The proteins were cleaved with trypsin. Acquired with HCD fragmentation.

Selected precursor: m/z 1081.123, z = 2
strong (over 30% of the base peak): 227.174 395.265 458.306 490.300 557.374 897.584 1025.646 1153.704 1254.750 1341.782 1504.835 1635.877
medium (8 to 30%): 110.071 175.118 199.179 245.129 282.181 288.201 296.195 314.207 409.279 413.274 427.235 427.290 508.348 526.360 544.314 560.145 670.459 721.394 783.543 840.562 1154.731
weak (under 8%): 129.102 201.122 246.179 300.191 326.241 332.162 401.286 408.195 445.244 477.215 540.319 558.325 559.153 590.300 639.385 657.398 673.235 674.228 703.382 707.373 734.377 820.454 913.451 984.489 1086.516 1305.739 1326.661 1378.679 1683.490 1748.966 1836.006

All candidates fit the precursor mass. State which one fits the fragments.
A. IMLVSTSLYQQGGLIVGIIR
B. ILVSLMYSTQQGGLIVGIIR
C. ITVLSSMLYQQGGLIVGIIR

Candidate B. Looking at matched b and y ions, we get 14 for A, 23 for B and 14 for C.

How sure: 0.99
Assignments: y1 (175.118), y2 (288.201), y3 (401.286), y4 (458.306), y5 (557.374), y6 (670.459), y7 (783.543), y8 (840.562), y9 (897.584), y10 (1025.646), y11 (1153.704), y12 (1254.750), y13 (1341.782), y14 (1504.835), y15 (1635.877), y16 (1748.966), y17 (1836.006), b2 (227.174), b3 (326.241), b4 (413.274), b5 (526.360), b6 (657.398), b7 (820.454), b4-H2O (395.265), b5-H2O (508.348), b6-H2O (639.385), a2 (199.179), internal-SL (201.122), internal-LM (245.129), internal-LVS-H2O (282.181), internal-LVS (300.191), internal-SLM (332.162), internal-LMY (408.195)